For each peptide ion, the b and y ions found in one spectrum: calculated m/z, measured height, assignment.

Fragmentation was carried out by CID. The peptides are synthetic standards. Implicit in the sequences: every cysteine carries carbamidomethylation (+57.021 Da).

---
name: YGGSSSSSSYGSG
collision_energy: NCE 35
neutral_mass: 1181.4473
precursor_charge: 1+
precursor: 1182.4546
data:
  - mz: 365.146
    intensity: 4
    assignment: "b4"
  - mz: 383.156
    intensity: 6
    assignment: "y4"
  - mz: 452.178
    intensity: 6
    assignment: "b5"
  - mz: 470.188
    intensity: 6
    assignment: "y5"
  - mz: 539.210
    intensity: 8
    assignment: "b6"
  - mz: 557.220
    intensity: 4
    assignment: "y6"
  - mz: 626.242
    intensity: 15
    assignment: "b7"
  - mz: 644.252
    intensity: 25
    assignment: "y7"
  - mz: 713.274
    intensity: 23
    assignment: "b8"
  - mz: 731.284
    intensity: 23
    assignment: "y8"
  - mz: 800.306
    intensity: 40
    assignment: "b9"
  - mz: 818.316
    intensity: 25
    assignment: "y9"
  - mz: 905.348
    intensity: 10
    assignment: "y10"
  - mz: 962.370
    intensity: 71
    assignment: "y11"
  - mz: 963.369
    intensity: 100
    assignment: "b10"
  - mz: 1019.391
    intensity: 21
    assignment: "y12"
  - mz: 1020.391
    intensity: 40
    assignment: "b11"
  - mz: 1107.422
    intensity: 83
    assignment: "b12"

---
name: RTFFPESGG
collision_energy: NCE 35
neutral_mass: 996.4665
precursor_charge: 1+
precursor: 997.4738
data:
  - mz: 405.224
    intensity: 6
    assignment: "b3"
  - mz: 446.188
    intensity: 25
    assignment: "y5"
  - mz: 552.293
    intensity: 19
    assignment: "b4"
  - mz: 593.257
    intensity: 10
    assignment: "y6"
  - mz: 649.346
    intensity: 7
    assignment: "b5"
  - mz: 740.325
    intensity: 2
    assignment: "y7"
  - mz: 778.388
    intensity: 100
    assignment: "b6"
  - mz: 841.373
    intensity: 3
    assignment: "y8"
  - mz: 865.420
    intensity: 9
    assignment: "b7"
  - mz: 922.442
    intensity: 13
    assignment: "b8"

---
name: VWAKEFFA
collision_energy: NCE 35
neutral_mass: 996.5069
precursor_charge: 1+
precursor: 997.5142
data:
  - mz: 286.155
    intensity: 2
    assignment: "b2"
  - mz: 357.192
    intensity: 6
    assignment: "b3"
  - mz: 485.287
    intensity: 5
    assignment: "b4"
  - mz: 614.330
    intensity: 22
    assignment: "b5"
  - mz: 641.329
    intensity: 12
    assignment: "y5"
  - mz: 712.366
    intensity: 16
    assignment: "y6"
  - mz: 761.398
    intensity: 52
    assignment: "b6"
  - mz: 898.446
    intensity: 2
    assignment: "y7"
  - mz: 908.466
    intensity: 100
    assignment: "b7"

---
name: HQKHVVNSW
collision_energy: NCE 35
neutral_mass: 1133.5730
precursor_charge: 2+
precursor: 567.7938
data:
  - mz: 205.097
    intensity: 13
    assignment: "y1"
  - mz: 266.125
    intensity: 23
    assignment: "b2"
  - mz: 292.129
    intensity: 25
    assignment: "y2"
  - mz: 315.677
    intensity: 1
    assignment: "b5++"
  - mz: 365.211
    intensity: 10
    assignment: "b6++"
  - mz: 371.188
    intensity: 1
    assignment: "y6++"
  - mz: 394.220
    intensity: 15
    assignment: "b3"
  - mz: 406.172
    intensity: 15
    assignment: "y3"
  - mz: 422.233
    intensity: 39
    assignment: "b7++"
  - mz: 435.235
    intensity: 7
    assignment: "y7++"
  - mz: 465.749
    intensity: 100
    assignment: "b8++"
  - mz: 499.264
    intensity: 20
    assignment: "y8++"
  - mz: 505.241
    intensity: 10
    assignment: "y4"
  - mz: 604.309
    intensity: 6
    assignment: "y5"
  - mz: 630.347
    intensity: 37
    assignment: "b5"
  - mz: 729.415
    intensity: 59
    assignment: "b6"
  - mz: 741.368
    intensity: 25
    assignment: "y6"
  - mz: 843.458
    intensity: 17
    assignment: "b7"
  - mz: 869.463
    intensity: 35
    assignment: "y7"
  - mz: 930.490
    intensity: 3
    assignment: "b8"
  - mz: 997.521
    intensity: 14
    assignment: "y8"

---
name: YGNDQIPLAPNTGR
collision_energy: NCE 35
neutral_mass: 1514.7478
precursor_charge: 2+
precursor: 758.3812
data:
  - mz: 450.162
    intensity: 4
    assignment: "b4"
  - mz: 544.284
    intensity: 34
    assignment: "y5"
  - mz: 578.221
    intensity: 2
    assignment: "b5"
  - mz: 615.321
    intensity: 10
    assignment: "y6"
  - mz: 691.305
    intensity: 26
    assignment: "b6"
  - mz: 728.405
    intensity: 1
    assignment: "y7"
  - mz: 825.458
    intensity: 100
    assignment: "y8"
  - mz: 901.441
    intensity: 6
    assignment: "b8"
  - mz: 938.542
    intensity: 7
    assignment: "y9"
  - mz: 972.479
    intensity: 21
    assignment: "b9"
  - mz: 1066.600
    intensity: 3
    assignment: "y10"

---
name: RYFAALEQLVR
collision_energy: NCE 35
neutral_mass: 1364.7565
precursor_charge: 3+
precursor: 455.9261
data:
  - mz: 175.119
    intensity: 28
    assignment: "y1"
  - mz: 258.169
    intensity: 21
    assignment: "y4++"
  - mz: 269.642
    intensity: 2
    assignment: "b4++"
  - mz: 274.187
    intensity: 62
    assignment: "y2"
  - mz: 305.161
    intensity: 10
    assignment: "b5++"
  - mz: 320.172
    intensity: 2
    assignment: "b2"
  - mz: 322.690
    intensity: 44
    assignment: "y5++"
  - mz: 361.703
    intensity: 43
    assignment: "b6++"
  - mz: 379.232
    intensity: 49
    assignment: "y6++"
  - mz: 387.271
    intensity: 45
    assignment: "y3"
  - mz: 414.751
    intensity: 7
    assignment: "y7++"
  - mz: 426.224
    intensity: 98
    assignment: "b7++"
  - mz: 450.269
    intensity: 2
    assignment: "y8++"
  - mz: 467.240
    intensity: 3
    assignment: "b3"
  - mz: 490.253
    intensity: 35
    assignment: "b8++"
  - mz: 515.330
    intensity: 100
    assignment: "y4"
  - mz: 523.803
    intensity: 4
    assignment: "y9++"
  - mz: 538.277
    intensity: 19
    assignment: "b4"
  - mz: 546.795
    intensity: 70
    assignment: "b9++"
  - mz: 596.330
    intensity: 66
    assignment: "b10++"
  - mz: 605.335
    intensity: 3
    assignment: "y10++"
  - mz: 609.314
    intensity: 93
    assignment: "b5"
  - mz: 644.373
    intensity: 58
    assignment: "y5"
  - mz: 722.398
    intensity: 41
    assignment: "b6"
  - mz: 757.457
    intensity: 7
    assignment: "y6"
  - mz: 828.494
    intensity: 1
    assignment: "y7"
  - mz: 851.441
    intensity: 7
    assignment: "b7"
  - mz: 979.500
    intensity: 5
    assignment: "b8"